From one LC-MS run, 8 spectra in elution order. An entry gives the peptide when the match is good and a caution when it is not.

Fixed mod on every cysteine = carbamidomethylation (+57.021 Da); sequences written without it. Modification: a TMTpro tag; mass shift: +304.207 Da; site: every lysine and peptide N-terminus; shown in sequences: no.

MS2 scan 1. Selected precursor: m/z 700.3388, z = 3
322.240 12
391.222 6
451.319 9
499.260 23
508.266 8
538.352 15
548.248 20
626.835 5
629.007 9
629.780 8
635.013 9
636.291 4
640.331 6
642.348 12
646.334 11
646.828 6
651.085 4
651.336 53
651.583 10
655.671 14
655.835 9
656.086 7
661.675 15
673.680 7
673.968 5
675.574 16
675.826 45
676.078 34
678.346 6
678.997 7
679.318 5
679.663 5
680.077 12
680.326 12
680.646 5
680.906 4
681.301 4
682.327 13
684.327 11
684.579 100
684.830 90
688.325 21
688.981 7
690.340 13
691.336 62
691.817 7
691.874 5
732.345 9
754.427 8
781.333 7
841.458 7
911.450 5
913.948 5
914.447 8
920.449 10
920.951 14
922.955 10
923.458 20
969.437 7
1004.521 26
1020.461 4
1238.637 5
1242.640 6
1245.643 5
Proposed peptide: HRNS[+79.9663]TDYSSESK (highly likely)
Monoisotopic mass: 2097.9978 Da | Backbone bonds with an ion: 5 of 11 | Residues the ladder does not order: H1-D6, S9-E10
What each peak is:
322.240 12 unassigned
391.222 6 b4-H3PO4++
451.319 9 y1+
499.260 23 b6-H3PO4++
508.266 8 unassigned
538.352 15 y2+
548.248 20 b6++
626.835 5 unassigned
629.007 9 unassigned
629.780 8 b7++
635.013 9 unassigned
636.291 4 unassigned
640.331 6 unassigned
642.348 12 unassigned
646.334 11 unassigned
646.828 6 unassigned
651.085 4 unassigned
651.336 53 unassigned
651.583 10 unassigned
655.671 14 unassigned
655.835 9 unassigned
656.086 7 unassigned
661.675 15 unassigned
673.680 7 unassigned
673.968 5 unassigned
675.574 16 unassigned
675.826 45 unassigned
676.078 34 unassigned
678.346 6 unassigned
678.997 7 unassigned
679.318 5 unassigned
679.663 5 unassigned
680.077 12 unassigned
680.326 12 unassigned
680.646 5 unassigned
680.906 4 unassigned
681.301 4 unassigned
682.327 13 unassigned
684.327 11 unassigned
684.579 100 unassigned
684.830 90 unassigned
688.325 21 unassigned
688.981 7 unassigned
690.340 13 unassigned
691.336 62 unassigned
691.817 7 unassigned
691.874 5 unassigned
732.345 9 b10-H3PO4++
754.427 8 y4+
781.333 7 b10++
841.458 7 y5+
911.450 5 unassigned
913.948 5 unassigned
914.447 8 unassigned
920.449 10 unassigned
920.951 14 unassigned
922.955 10 unassigned
923.458 20 unassigned
969.437 7 unassigned
1004.521 26 y6+
1020.461 4 unassigned
1238.637 5 unassigned
1242.640 6 unassigned
1245.643 5 unassigned

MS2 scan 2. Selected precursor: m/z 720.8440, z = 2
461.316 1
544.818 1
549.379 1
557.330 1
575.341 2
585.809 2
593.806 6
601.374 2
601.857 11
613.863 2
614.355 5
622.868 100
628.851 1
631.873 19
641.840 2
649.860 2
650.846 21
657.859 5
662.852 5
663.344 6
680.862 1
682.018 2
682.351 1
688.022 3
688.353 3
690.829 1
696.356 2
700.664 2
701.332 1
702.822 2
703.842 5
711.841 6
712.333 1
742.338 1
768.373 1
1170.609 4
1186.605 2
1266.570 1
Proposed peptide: RAS[+79.9663]S[+79.9663]PFRR (highly likely)
Monoisotopic mass: 1439.6761 Da | Backbone bonds with an ion: 4 of 7 | Residues the ladder does not order: A2-S3, P5-R7
What each peak is:
461.316 1 b1+
544.818 1 unassigned
549.379 1 unassigned
557.330 1 y4-H2O+
575.341 2 y4+
585.809 2 unassigned
593.806 6 unassigned
601.374 2 b3-H3PO4+
601.857 11 unassigned
613.863 2 unassigned
614.355 5 unassigned
622.868 100 unassigned
628.851 1 unassigned
631.873 19 unassigned
641.840 2 unassigned
649.860 2 unassigned
650.846 21 unassigned
657.859 5 unassigned
662.852 5 unassigned
663.344 6 unassigned
680.862 1 unassigned
682.018 2 unassigned
682.351 1 unassigned
688.022 3 unassigned
688.353 3 unassigned
690.829 1 unassigned
696.356 2 unassigned
700.664 2 unassigned
701.332 1 unassigned
702.822 2 unassigned
703.842 5 unassigned
711.841 6 precursor-H2O++
712.333 1 precursor-NH3++
742.338 1 y5+
768.373 1 b4-H3PO4+
1170.609 4 unassigned
1186.605 2 unassigned
1266.570 1 b7+

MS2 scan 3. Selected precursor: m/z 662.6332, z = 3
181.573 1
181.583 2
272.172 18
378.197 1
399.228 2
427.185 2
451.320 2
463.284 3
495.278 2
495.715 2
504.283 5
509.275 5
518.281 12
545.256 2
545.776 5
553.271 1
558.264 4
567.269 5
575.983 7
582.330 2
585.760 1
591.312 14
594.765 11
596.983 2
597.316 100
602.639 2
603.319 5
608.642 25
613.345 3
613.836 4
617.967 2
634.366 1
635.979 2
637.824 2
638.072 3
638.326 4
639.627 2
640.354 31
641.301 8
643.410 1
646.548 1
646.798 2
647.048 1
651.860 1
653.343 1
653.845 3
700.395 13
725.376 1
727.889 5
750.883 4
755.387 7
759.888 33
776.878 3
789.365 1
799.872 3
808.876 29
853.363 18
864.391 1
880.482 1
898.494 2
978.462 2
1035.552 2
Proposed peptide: SAPAS[+79.9663]PTHPGLM[+15.9949]S[+79.9663]PR (almost certain)
Monoisotopic mass: 1984.8804 Da | Backbone bonds with an ion: 5 of 14 | Residues the ladder does not order: S1-A2, P3-S5, P6-T7, P9-S13, P14-R15
What each peak is:
181.573 1 unassigned
181.583 2 unassigned
272.172 18 y2+
378.197 1 y7-H3PO4++
399.228 2 unassigned
427.185 2 y7++
451.320 2 unassigned
463.284 3 b2+
495.278 2 unassigned
495.715 2 y8++
504.283 5 unassigned
509.275 5 unassigned
518.281 12 b8-H3PO4++
545.256 2 unassigned
545.776 5 y10-H3PO4++
553.271 1 unassigned
558.264 4 b8-H2O++
567.269 5 b8++
575.983 7 unassigned
582.330 2 unassigned
585.760 1 y10-H2O++
591.312 14 unassigned
594.765 11 y10++
596.983 2 unassigned
597.316 100 unassigned
602.639 2 unassigned
603.319 5 unassigned
608.642 25 unassigned
613.345 3 unassigned
613.836 4 unassigned
617.967 2 unassigned
634.366 1 unassigned
635.979 2 unassigned
637.824 2 unassigned
638.072 3 unassigned
638.326 4 unassigned
639.627 2 unassigned
640.354 31 unassigned
641.301 8 precursor-CH4SO+++
643.410 1 unassigned
646.548 1 unassigned
646.798 2 unassigned
647.048 1 unassigned
651.860 1 b11-H3PO4++
653.343 1 unassigned
653.845 3 unassigned
700.395 13 b5-H3PO4+
725.376 1 b12-H3PO4++
727.889 5 unassigned
750.883 4 unassigned
755.387 7 y7-H3PO4+
759.888 33 unassigned
776.878 3 unassigned
789.365 1 y7-CH4SO+
799.872 3 unassigned
808.876 29 b13-H3PO4++
853.363 18 y7+
864.391 1 unassigned
880.482 1 unassigned
898.494 2 b7-H3PO4+
978.462 2 b7-H2O+
1035.552 2 b8-H3PO4+

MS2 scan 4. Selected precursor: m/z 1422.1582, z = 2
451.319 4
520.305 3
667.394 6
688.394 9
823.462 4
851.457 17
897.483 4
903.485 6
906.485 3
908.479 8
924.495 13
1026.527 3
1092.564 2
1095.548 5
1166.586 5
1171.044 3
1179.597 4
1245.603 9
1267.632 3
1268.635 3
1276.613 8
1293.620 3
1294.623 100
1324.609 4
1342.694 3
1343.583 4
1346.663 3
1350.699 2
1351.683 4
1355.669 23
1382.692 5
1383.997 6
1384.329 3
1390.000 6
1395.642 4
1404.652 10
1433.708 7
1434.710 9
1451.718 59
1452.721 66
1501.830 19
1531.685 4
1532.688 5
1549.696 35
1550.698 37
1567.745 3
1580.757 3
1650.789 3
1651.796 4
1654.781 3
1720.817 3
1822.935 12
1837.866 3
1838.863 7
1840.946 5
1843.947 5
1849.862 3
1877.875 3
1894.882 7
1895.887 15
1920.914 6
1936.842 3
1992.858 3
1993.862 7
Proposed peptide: TGGPAYGPSSDPSTAS[+79.9663]ETESEK (almost certain)
Monoisotopic mass: 2842.3043 Da | Backbone bonds with an ion: 12 of 21 | Residues the ladder does not order: T1-G3, P4-A5, P8-S9, P12-A15, T18-E19, S20-E21
What each peak is:
451.319 4 y1+
520.305 3 b3+
667.394 6 y3+
688.394 9 b5+
823.462 4 a6+
851.457 17 b6+
897.483 4 y5+
903.485 6 unassigned
906.485 3 unassigned
908.479 8 b7+
924.495 13 unassigned
1026.527 3 y6+
1092.564 2 b9+
1095.548 5 y7-H3PO4+
1166.586 5 y8-H3PO4+
1171.044 3 unassigned
1179.597 4 b10+
1245.603 9 unassigned
1267.632 3 y9-H3PO4+
1268.635 3 y9-H3PO4+ isotope
1276.613 8 b11-H2O+
1293.620 3 unassigned
1294.623 100 b11+
1324.609 4 unassigned
1342.694 3 unassigned
1343.583 4 unassigned
1346.663 3 unassigned
1350.699 2 unassigned
1351.683 4 unassigned
1355.669 23 unassigned
1382.692 5 unassigned
1383.997 6 unassigned
1384.329 3 unassigned
1390.000 6 unassigned
1395.642 4 unassigned
1404.652 10 unassigned
1433.708 7 unassigned
1434.710 9 unassigned
1451.718 59 y11-H3PO4+
1452.721 66 y11-H3PO4+ isotope
1501.830 19 unassigned
1531.685 4 y11-H2O+
1532.688 5 y11-H2O+ isotope
1549.696 35 y11+
1550.698 37 y11+ isotope
1567.745 3 unassigned
1580.757 3 unassigned
1650.789 3 b15+
1651.796 4 b15+ isotope
1654.781 3 unassigned
1720.817 3 unassigned
1822.935 12 unassigned
1837.866 3 y15-H3PO4+
1838.863 7 unassigned
1840.946 5 unassigned
1843.947 5 unassigned
1849.862 3 unassigned
1877.875 3 unassigned
1894.882 7 y16-H3PO4+
1895.887 15 y16-H3PO4+ isotope
1920.914 6 unassigned
1936.842 3 unassigned
1992.858 3 y16+
1993.862 7 y16+ isotope

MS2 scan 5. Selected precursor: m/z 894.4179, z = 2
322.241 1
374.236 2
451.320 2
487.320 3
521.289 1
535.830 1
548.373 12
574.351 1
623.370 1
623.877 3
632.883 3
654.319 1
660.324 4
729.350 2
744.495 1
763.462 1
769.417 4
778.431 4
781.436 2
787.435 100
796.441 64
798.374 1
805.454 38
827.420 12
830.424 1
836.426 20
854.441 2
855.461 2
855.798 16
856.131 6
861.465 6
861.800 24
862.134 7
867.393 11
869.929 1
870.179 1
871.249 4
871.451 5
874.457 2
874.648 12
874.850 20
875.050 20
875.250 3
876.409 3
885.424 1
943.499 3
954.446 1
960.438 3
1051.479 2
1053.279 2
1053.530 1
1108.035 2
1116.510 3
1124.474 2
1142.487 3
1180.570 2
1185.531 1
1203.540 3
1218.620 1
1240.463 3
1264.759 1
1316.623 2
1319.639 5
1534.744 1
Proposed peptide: S[+79.9663]LSGSS[+79.9663]PCPK (highly likely); S[+79.9663]LSGS[+79.9663]SPCPK (less likely)
Too few site-determining ions to place the modification firmly.
Monoisotopic mass: 1786.8223 Da | Backbone bonds with an ion: 7 of 9 | Residues the ladder does not order: S5-S6, P7-C8
What each peak is (best match):
322.241 1 unassigned
374.236 2 unassigned
451.320 2 y1+
487.320 3 b2-H3PO4+
521.289 1 unassigned
535.830 1 unassigned
548.373 12 y2+
574.351 1 b3-H3PO4+
623.370 1 unassigned
623.877 3 unassigned
632.883 3 unassigned
654.319 1 b3-H2O+
660.324 4 unassigned
729.350 2 b4+
744.495 1 unassigned
763.462 1 unassigned
769.417 4 unassigned
778.431 4 unassigned
781.436 2 unassigned
787.435 100 unassigned
796.441 64 unassigned
798.374 1 b5-H2O+
805.454 38 y4+
827.420 12 unassigned
830.424 1 unassigned
836.426 20 unassigned
854.441 2 unassigned
855.461 2 unassigned
855.798 16 unassigned
856.131 6 unassigned
861.465 6 unassigned
861.800 24 unassigned
862.134 7 unassigned
867.393 11 unassigned
869.929 1 unassigned
870.179 1 unassigned
871.249 4 unassigned
871.451 5 unassigned
874.457 2 unassigned
874.648 12 unassigned
874.850 20 unassigned
875.050 20 unassigned
875.250 3 unassigned
876.409 3 unassigned
885.424 1 unassigned
943.499 3 unassigned
954.446 1 y5-H2O+
960.438 3 unassigned
1051.479 2 unassigned
1053.279 2 unassigned
1053.530 1 unassigned
1108.035 2 unassigned
1116.510 3 y7+
1124.474 2 unassigned
1142.487 3 b8-H3PO4+
1180.570 2 unassigned
1185.531 1 y8-H2O+
1203.540 3 y8+
1218.620 1 unassigned
1240.463 3 b8+
1264.759 1 unassigned
1316.623 2 y9+
1319.639 5 unassigned
1534.744 1 unassigned

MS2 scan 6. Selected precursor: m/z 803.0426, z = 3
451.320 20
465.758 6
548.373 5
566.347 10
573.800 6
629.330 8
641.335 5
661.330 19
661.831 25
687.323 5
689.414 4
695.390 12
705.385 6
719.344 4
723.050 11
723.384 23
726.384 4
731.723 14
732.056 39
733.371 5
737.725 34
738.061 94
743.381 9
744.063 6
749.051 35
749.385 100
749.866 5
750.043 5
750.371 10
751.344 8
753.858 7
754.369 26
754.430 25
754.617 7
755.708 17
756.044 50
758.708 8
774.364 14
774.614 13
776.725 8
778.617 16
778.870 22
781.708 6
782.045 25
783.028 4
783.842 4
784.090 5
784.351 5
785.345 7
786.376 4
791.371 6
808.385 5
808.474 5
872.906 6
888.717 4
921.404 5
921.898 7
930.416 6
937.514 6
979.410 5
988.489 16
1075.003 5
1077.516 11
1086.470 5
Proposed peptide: NRNAS[+79.9663]TS[+79.9663]FQELEDK (about even); NRNAST[+79.9663]S[+79.9663]FQELEDK (less likely)
Too few site-determining ions to place the modification firmly.
What each peak is (best match):
451.320 20 y1+
465.758 6 b6-H3PO4++
548.373 5 unassigned
566.347 10 y2+
573.800 6 unassigned
629.330 8 unassigned
641.335 5 y8-H3PO4++
661.330 19 unassigned
661.831 25 unassigned
687.323 5 unassigned
689.414 4 unassigned
695.390 12 y3+
705.385 6 unassigned
719.344 4 unassigned
723.050 11 unassigned
723.384 23 unassigned
726.384 4 unassigned
731.723 14 unassigned
732.056 39 unassigned
733.371 5 unassigned
737.725 34 unassigned
738.061 94 unassigned
743.381 9 unassigned
744.063 6 unassigned
749.051 35 unassigned
749.385 100 unassigned
749.866 5 unassigned
750.043 5 unassigned
750.371 10 unassigned
751.344 8 b10-H3PO4++
753.858 7 unassigned
754.369 26 unassigned
754.430 25 unassigned
754.617 7 unassigned
755.708 17 unassigned
756.044 50 unassigned
758.708 8 unassigned
774.364 14 unassigned
774.614 13 unassigned
776.725 8 unassigned
778.617 16 unassigned
778.870 22 unassigned
781.708 6 unassigned
782.045 25 unassigned
783.028 4 unassigned
783.842 4 unassigned
784.090 5 unassigned
784.351 5 unassigned
785.345 7 unassigned
786.376 4 unassigned
791.371 6 unassigned
808.385 5 unassigned
808.474 5 y4+
872.906 6 unassigned
888.717 4 unassigned
921.404 5 unassigned
921.898 7 unassigned
930.416 6 unassigned
937.514 6 y5+
979.410 5 unassigned
988.489 16 unassigned
1075.003 5 unassigned
1077.516 11 unassigned
1086.470 5 unassigned

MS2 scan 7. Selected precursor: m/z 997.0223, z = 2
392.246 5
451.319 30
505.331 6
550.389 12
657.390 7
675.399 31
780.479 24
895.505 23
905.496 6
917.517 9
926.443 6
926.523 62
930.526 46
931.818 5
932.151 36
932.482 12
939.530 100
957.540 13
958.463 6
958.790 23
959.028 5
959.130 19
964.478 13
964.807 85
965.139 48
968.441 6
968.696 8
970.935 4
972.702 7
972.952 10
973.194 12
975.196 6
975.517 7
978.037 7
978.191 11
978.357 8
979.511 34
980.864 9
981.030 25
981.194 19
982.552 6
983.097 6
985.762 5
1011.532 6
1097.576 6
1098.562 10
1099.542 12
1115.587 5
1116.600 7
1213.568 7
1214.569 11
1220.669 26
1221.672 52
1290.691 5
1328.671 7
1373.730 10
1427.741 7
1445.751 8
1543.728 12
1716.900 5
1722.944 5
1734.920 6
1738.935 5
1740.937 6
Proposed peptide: SLTS[+79.9663]PLDDTEVK (highly likely); SLT[+79.9663]SPLDDTEVK (less likely)
Too few site-determining ions to place the modification firmly.
Monoisotopic mass: 1992.0313 Da | Backbone bonds with an ion: 7 of 11 | Residues the ladder does not order: T3-S4, P5-D7, T9-E10
What each peak is (best match):
392.246 5 b1+
451.319 30 y1+
505.331 6 b2+
550.389 12 y2+
657.390 7 unassigned
675.399 31 b4-H3PO4+
780.479 24 y4+
895.505 23 y5+
905.496 6 unassigned
917.517 9 unassigned
926.443 6 unassigned
926.523 62 unassigned
930.526 46 unassigned
931.818 5 unassigned
932.151 36 unassigned
932.482 12 unassigned
939.530 100 unassigned
957.540 13 unassigned
958.463 6 unassigned
958.790 23 unassigned
959.028 5 unassigned
959.130 19 unassigned
964.478 13 unassigned
964.807 85 unassigned
965.139 48 unassigned
968.441 6 unassigned
968.696 8 unassigned
970.935 4 unassigned
972.702 7 unassigned
972.952 10 unassigned
973.194 12 unassigned
975.196 6 unassigned
975.517 7 unassigned
978.037 7 unassigned
978.191 11 unassigned
978.357 8 unassigned
979.511 34 unassigned
980.864 9 unassigned
981.030 25 unassigned
981.194 19 unassigned
982.552 6 unassigned
983.097 6 unassigned
985.762 5 unassigned
1011.532 6 unassigned
1097.576 6 unassigned
1098.562 10 unassigned
1099.542 12 unassigned
1115.587 5 b8-H3PO4+
1116.600 7 unassigned
1213.568 7 b8+
1214.569 11 b8+ isotope
1220.669 26 y8+
1221.672 52 unassigned
1290.691 5 unassigned
1328.671 7 unassigned
1373.730 10 unassigned
1427.741 7 unassigned
1445.751 8 unassigned
1543.728 12 unassigned
1716.900 5 unassigned
1722.944 5 unassigned
1734.920 6 unassigned
1738.935 5 unassigned
1740.937 6 unassigned

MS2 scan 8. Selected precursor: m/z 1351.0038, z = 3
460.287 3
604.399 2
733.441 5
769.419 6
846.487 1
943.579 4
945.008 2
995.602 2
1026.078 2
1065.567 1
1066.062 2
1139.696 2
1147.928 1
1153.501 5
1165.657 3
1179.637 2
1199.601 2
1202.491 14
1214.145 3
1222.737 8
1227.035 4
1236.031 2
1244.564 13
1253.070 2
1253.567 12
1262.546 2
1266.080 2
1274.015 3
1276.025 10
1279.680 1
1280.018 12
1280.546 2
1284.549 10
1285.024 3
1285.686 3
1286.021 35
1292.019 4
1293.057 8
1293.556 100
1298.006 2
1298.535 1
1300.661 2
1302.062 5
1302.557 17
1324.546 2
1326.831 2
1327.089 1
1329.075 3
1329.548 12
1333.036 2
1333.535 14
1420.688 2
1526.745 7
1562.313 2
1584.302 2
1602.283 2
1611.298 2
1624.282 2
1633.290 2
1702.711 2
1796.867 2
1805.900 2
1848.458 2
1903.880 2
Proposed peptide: SVIEPLPVT[+79.9663]PTRDVATSPIS[+79.9663]PTENNTTPPDALTR (more likely than not); SVIEPLPVTPT[+79.9663]RDVATSPIS[+79.9663]PTENNTTPPDALTR (less likely); SVIEPLPVT[+79.9663]PTRDVATS[+79.9663]PISPTENNTTPPDALTR (less likely)
Too few site-determining ions to place the modification firmly.
What each peak is (best match):
460.287 3 y4+
604.399 2 b3+
733.441 5 b4+
769.419 6 y7+
846.487 1 b13-H3PO4++
943.579 4 b6+
945.008 2 b14++
995.602 2 unassigned
1026.078 2 unassigned
1065.567 1 b17-H2O++
1066.062 2 b17-NH3++
1139.696 2 b8+
1147.928 1 unassigned
1153.501 5 unassigned
1165.657 3 unassigned
1179.637 2 b19++
1199.601 2 y11+
1202.491 14 unassigned
1214.145 3 b20-H3PO4++
1222.737 8 b9-H3PO4+
1227.035 4 unassigned
1236.031 2 unassigned
1244.564 13 unassigned
1253.070 2 unassigned
1253.567 12 unassigned
1262.546 2 unassigned
1266.080 2 unassigned
1274.015 3 unassigned
1276.025 10 unassigned
1279.680 1 unassigned
1280.018 12 unassigned
1280.546 2 unassigned
1284.549 10 unassigned
1285.024 3 unassigned
1285.686 3 unassigned
1286.021 35 unassigned
1292.019 4 unassigned
1293.057 8 unassigned
1293.556 100 unassigned
1298.006 2 unassigned
1298.535 1 unassigned
1300.661 2 unassigned
1302.062 5 unassigned
1302.557 17 unassigned
1324.546 2 unassigned
1326.831 2 unassigned
1327.089 1 unassigned
1329.075 3 unassigned
1329.548 12 unassigned
1333.036 2 unassigned
1333.535 14 unassigned
1420.688 2 unassigned
1526.745 7 y14+
1562.313 2 unassigned
1584.302 2 unassigned
1602.283 2 unassigned
1611.298 2 unassigned
1624.282 2 unassigned
1633.290 2 b27-NH3++
1702.711 2 unassigned
1796.867 2 unassigned
1805.900 2 y17-H3PO4+
1848.458 2 unassigned
1903.880 2 y17+

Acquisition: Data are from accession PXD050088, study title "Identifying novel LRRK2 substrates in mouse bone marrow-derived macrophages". Material from Mus musculus was analysed. The study asks how the Parkinson's disease-linked LRRK2 G2019S variant, and a kinase-dead D1994A mutant, change LRRK2 substrate phosphorylation in mouse bone marrow-derived macrophages after lysosomal damage. Wild-type and mutant macrophages, untreated or treated with LLOMe, were compared by TMTpro 16-plex proteomics and phosphoproteomics with four replicates per condition. Peptides were produced with trypsin as the protease. Acquired on Orbitrap Eclipse with CID.